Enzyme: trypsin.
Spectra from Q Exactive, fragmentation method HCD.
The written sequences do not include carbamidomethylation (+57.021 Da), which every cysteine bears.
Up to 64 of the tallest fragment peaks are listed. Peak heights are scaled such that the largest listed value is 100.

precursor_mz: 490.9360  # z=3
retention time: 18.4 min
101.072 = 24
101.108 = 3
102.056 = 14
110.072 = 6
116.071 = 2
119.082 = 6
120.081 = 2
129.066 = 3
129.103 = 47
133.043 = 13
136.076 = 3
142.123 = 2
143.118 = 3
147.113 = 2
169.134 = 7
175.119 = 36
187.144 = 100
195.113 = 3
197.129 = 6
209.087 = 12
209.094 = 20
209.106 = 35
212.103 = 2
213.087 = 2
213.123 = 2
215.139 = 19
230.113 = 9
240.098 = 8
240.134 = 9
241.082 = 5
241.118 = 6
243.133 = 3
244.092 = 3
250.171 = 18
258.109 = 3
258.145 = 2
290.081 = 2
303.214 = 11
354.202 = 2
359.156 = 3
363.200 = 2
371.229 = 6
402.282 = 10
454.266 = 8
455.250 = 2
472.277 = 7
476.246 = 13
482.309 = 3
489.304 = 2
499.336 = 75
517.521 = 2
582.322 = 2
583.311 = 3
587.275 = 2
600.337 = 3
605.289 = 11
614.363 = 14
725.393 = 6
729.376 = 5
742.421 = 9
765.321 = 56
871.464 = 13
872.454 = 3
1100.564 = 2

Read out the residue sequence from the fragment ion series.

The precursor's neutral mass is 1469.786 Da, given m/z 490.9360 and charge 3+.

y ions, from the C-terminus, starting at water plus a proton (19.018):
y1 175.119: +156.101 = R
y2 303.214: +128.095 = K
y3 402.282: +99.068 = V
y4 499.336: +97.054 = P
y5 614.363: +115.027 = D
y6 742.421: +128.058 = Q
y7 871.464: +129.043 = E
y9 1100.564: +229.100 = tentatively Q + T, order unknown
From the final y ion to the full peptide (MH+): 370.23 = an unread stretch

Take a proton (1.007) as the start and read the b series from the N-terminus:
b2 258.145: +257.138 = tentatively E + K, or R + T, order unknown
b3 371.229: +113.084 = L/I
b4 472.277: +101.048 = T
b5 600.337: +128.060 = Q
b6 729.376: +129.039 = E

Result: <257.138>LTQEQDPVKR, incomplete where a mass is shown. L is written for L/I.

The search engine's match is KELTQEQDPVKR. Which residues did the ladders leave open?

257.138 = KE (calculated 257.138)
Whole peptide: calculated 1469.784 Da, measured 1469.786.

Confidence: 99%
Peak labels: 101.072: immonium Q; 101.108: a1; 102.056: immonium E; 175.119: y1; 240.134: b2-H2O; 241.118: b2-NH3; 250.171: y4^2; 258.145: b2; 303.214: y2; 354.202: b3-NH3; 359.156: int(TQE); 363.200: y6-NH3^2; 371.229: b3; 402.282: y3; 454.266: b4-H2O; 455.250: b4-NH3; 472.277: b4; 482.309: y4-NH3; 499.336: y4; 582.322: b5-H2O; 583.311: b5-NH3; 600.337: b5; 614.363: y5; 725.393: y6-NH3; 729.376: b6; 742.421: y6; 871.464: y7; 1100.564: y9